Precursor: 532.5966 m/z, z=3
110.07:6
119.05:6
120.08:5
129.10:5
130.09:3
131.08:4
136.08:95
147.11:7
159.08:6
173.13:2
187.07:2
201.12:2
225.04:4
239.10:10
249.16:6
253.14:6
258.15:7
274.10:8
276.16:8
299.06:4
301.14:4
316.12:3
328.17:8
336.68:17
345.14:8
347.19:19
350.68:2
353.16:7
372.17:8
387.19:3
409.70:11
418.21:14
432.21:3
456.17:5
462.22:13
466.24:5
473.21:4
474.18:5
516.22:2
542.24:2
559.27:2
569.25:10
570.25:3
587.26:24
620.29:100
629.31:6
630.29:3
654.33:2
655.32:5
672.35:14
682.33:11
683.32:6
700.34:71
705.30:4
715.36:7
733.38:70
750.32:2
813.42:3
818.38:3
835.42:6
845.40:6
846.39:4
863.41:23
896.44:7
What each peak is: [(110.07, "immonium H"), (129.10, "y_1-H2O"), (130.09, "y_1-NH3"), (131.08, "internal SA-CO"), (136.08, "immonium Y"), (147.11, "y_1"), (159.08, "internal SA"), (173.13, "internal LS-CO"), (187.07, "internal AD"), (201.12, "internal LS"), (258.15, "y_2-H2O"), (274.10, "internal SAD"), (276.16, "y_2"), (316.12, "internal DAE"), (345.14, "internal SADA"), (347.19, "y_3"), (350.68, "b_6++"), (353.16, "internal HTN"), (372.17, "b_3"), (387.19, "internal LSAD"), (432.21, "b_7++"), (462.22, "y_4"), (466.24, "internal HTNL"), (473.21, "b_4"), (516.22, "internal YHTN"), (559.27, "b_10-NH3++"), (569.25, "b_5-H2O"), (587.26, "b_5"), (620.29, "y_6"), (672.35, "a_6"), (682.33, "b_6-H2O"), (683.32, "b_6-NH3"), (700.34, "b_6"), (715.36, "y_7-H2O"), (733.38, "y_7"), (845.40, "b_7-H2O"), (846.39, "b_7-NH3"), (863.41, "b_7"), (896.44, "y_8")]
First choice: AYHTNLYLSADAEK
Confidence in the match: 99%
Runners-up: none in contention
Formula: C71H106N18O24
Monoisotopic mass: 1594.7627 Da
Mass error: +3.3 ppm
Bonds covered: 10 of 13
Organism: Homo sapiens
Order not shown by the fragments: A1-H3, S9-A10

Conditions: Sampled organism(s): Homo sapiens. The peptides result from digestion with trypsin. Precursor fragmentation: HCD.